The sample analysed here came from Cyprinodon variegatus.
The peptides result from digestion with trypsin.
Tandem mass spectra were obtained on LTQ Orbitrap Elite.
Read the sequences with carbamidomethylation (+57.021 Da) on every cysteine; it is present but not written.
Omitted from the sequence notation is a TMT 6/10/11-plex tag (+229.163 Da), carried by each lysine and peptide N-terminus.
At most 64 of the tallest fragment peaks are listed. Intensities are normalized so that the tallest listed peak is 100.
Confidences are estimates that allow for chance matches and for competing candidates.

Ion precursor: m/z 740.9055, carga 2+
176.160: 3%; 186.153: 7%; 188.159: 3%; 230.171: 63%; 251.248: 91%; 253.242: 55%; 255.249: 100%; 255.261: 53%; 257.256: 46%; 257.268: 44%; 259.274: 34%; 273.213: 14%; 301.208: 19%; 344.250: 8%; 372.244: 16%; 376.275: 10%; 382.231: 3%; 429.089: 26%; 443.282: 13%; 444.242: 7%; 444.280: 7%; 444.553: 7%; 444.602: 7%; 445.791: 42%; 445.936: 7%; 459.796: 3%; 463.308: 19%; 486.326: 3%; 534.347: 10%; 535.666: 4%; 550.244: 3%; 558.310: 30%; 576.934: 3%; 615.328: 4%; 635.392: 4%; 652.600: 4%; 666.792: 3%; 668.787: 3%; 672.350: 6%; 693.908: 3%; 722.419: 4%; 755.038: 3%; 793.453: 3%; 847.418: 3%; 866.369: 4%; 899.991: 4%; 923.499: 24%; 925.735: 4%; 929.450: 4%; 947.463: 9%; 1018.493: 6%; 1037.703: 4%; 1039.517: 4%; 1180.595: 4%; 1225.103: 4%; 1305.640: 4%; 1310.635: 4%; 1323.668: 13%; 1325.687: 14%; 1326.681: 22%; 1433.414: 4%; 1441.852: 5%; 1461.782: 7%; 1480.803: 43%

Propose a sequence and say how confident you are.
- AAAN(+0.98)GGSSTASK (prob. 0.99)

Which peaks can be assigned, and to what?
230.171 cleaved tag
273.213 a1
301.208 b1
344.250 a2
372.244 b2
376.275 y1
443.282 b3
463.308 y2
534.347 y3
558.310 b4
615.328 b5
635.392 y4
672.350 b6
722.419 y5
923.499 y8
929.450 b9-18
947.463 b9
1018.493 b10
1180.595 y11
1480.803 prec

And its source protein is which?
Microtubule-associated protein (A0A3Q2FJ64), residues 1085 to 1096; number of other genes with the same peptide: 5.

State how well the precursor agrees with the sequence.
Referenced to the computed m/z of 740.9040, the error is +2.0 ppm.

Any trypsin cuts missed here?
Count: 0.